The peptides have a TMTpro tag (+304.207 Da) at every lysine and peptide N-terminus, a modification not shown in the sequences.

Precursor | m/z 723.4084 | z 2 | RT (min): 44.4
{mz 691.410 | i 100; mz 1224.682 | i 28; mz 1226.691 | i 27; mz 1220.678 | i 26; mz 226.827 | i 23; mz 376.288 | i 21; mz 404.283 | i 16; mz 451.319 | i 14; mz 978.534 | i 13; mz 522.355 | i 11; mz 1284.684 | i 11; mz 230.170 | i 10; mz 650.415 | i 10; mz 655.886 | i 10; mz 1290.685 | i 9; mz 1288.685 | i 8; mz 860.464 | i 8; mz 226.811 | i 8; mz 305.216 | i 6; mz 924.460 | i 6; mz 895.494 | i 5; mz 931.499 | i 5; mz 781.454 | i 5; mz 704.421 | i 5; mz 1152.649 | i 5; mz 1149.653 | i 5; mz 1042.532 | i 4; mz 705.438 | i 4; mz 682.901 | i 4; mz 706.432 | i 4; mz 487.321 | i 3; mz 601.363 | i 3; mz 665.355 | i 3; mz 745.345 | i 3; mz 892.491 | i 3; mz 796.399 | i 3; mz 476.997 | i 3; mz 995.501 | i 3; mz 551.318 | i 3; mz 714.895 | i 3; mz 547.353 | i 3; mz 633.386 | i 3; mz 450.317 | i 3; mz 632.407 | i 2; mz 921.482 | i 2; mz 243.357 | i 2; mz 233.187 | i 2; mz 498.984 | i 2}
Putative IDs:
#1 VM[Oxidation]NMQAK	99%
Mass error: -0.3 ppm; Explained intensity: 55%; Backbone bonds with an ion: 6 of 6; Precursor neutral mass: 1444.802 Da; Residues the ladder does not order: none
Assignments: 305.216 is intact tag, 376.288 is a1, 404.283 is b1, 451.319 is y1, 487.321 is b2-64, 522.355 is y2, 551.318 is b2, 601.363 is b3-64, 632.407 is y3-18, 633.386 is y3-17, 650.415 is y3, 665.355 is b3, 691.410 is p-64^2, 714.895 is p-17^2, 781.454 is y4, 796.399 is b4, 860.464 is b5-64, 895.494 is y5, 924.460 is b5, 931.499 is b6-64, 978.534 is y6-64, 995.501 is b6, 1042.532 is y6

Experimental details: The protease here was trypsin. Measured on Orbitrap Fusion Lumos.